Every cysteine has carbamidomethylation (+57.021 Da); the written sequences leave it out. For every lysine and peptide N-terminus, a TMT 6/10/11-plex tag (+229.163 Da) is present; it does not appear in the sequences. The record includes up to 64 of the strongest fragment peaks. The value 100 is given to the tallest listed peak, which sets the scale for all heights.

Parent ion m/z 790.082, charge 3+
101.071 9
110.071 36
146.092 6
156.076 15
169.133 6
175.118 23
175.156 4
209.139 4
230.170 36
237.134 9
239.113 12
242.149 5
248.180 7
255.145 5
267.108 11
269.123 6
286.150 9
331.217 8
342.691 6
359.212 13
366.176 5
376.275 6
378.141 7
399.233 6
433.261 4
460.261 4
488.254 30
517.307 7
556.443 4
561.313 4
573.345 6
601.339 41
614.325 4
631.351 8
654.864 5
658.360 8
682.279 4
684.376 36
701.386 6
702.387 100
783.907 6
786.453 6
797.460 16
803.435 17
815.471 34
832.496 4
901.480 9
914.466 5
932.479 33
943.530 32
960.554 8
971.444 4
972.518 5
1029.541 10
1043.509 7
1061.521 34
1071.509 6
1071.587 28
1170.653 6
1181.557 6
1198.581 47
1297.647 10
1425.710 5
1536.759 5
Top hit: EEITIQQVHEETANTIQR
Confidence in the match: 0.90
Could also be: EEITIQQVHEEATNTIQR (prob. 0.10)
PTMs: only the fixed ones
Explained intensity: 82%
Protein: Nesprin-1 (Syne1, Q6ZWR6)
Protein positions: 427-444
Taxon: Mus musculus
Observed mass: 2367.224 Da
Explained peaks (first sequence):
| m/z | ion |
|---|---|
| 101.07 | immonium Q |
| 110.07 | immonium H |
| 175.12 | y1 |
| 209.14 | int. VH-28 |
| 230.17 | cleaved tag |
| 237.13 | int. VH |
| 239.11 | int. HE-28 |
| 242.15 | int. IQ |
| 267.11 | int. HE |
| 286.15 | y2-17 |
| 331.22 | a1 |
| 342.69 | y6-18^2+ |
| 359.21 | b1 |
| 366.18 | int. VHE |
| 399.23 | y3-17 |
| 460.26 | a2 |
| 488.25 | b2 |
| 517.31 | y4 |
| 573.35 | a3 |
| 601.34 | b3 |
| 614.33 | y5-17 |
| 631.35 | y5 |
| 684.38 | b4-18 |
| 702.39 | b4 |
| 797.46 | b5-18 |
| 803.44 | y7 |
| 815.47 | b5 |
| 914.47 | y8-18 |
| 932.48 | y8 |
| 943.53 | b6 |
| 1043.51 | y9-18 |
| 1061.52 | y9 |
| 1071.59 | b7 |
| 1170.65 | b8 |
| 1181.56 | y10-17 |
| 1198.58 | y10 |
| 1297.65 | y11 |
| 1425.71 | y12 |

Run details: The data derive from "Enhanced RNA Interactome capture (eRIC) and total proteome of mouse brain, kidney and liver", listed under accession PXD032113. The sample material stems from Mus musculus. Sample details: strain: C57BL/6J; genotype: wild type. enzyme=trypsin. Mass spectrometer: Orbitrap Fusion Lumos.